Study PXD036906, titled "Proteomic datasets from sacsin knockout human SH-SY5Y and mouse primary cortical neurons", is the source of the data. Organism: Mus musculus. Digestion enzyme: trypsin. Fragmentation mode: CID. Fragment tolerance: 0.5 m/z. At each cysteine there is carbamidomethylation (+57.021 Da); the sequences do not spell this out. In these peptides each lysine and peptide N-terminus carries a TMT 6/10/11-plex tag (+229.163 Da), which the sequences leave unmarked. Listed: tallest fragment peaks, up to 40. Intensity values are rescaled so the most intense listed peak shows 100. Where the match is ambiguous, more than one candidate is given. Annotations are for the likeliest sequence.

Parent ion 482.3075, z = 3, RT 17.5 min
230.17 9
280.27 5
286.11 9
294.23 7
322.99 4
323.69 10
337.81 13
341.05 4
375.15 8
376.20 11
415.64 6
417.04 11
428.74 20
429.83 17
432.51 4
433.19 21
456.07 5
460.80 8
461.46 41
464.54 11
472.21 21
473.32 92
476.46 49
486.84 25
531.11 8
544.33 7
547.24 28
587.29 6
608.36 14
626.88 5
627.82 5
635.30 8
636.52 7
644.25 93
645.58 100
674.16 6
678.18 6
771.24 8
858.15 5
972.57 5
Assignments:
mz,ion
376.20,y1
473.32,y2
972.57,b5
486.84,b5++
337.81,y4++ or b2++
476.46,parent-H2O+++
Call: KSPSNPK
Posterior probability: 0.99
Mass error: -0.8 ppm | Intensity explained: 27% | Species: Mus musculus | Stretches of unproven order: K1-N5